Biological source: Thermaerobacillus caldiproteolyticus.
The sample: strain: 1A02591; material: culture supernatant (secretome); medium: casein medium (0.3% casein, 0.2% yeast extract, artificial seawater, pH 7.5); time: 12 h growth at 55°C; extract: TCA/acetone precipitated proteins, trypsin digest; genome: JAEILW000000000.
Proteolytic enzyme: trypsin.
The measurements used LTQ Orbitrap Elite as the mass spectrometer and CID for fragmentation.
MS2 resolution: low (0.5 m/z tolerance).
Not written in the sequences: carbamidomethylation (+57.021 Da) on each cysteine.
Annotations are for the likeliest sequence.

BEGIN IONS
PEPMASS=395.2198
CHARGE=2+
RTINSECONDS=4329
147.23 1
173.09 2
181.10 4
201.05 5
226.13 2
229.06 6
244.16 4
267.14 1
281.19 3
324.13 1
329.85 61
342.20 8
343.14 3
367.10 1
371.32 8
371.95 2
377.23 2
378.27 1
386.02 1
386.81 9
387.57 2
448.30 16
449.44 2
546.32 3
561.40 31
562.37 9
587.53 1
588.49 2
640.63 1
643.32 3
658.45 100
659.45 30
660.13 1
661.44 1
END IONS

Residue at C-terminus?
Lysine (K).

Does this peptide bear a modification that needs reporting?
No reportable modification.

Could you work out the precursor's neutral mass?
The calculation (m/z − 1.00728) × 2 returns 788.425 Da.

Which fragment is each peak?
658.45: y6
329.85: y6 2+
561.40: y5
659.45: y6 13C
448.30: y4
562.37: y5 13C
342.20: b3
371.32: a4
229.06: b2
201.05: a2
244.16: y2
281.19: y5 2+
643.32: b6
546.32: b5
449.44: y4 13C

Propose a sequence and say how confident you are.
MPLGFPK
Confidence in the match: 0.99
Also possible: n/a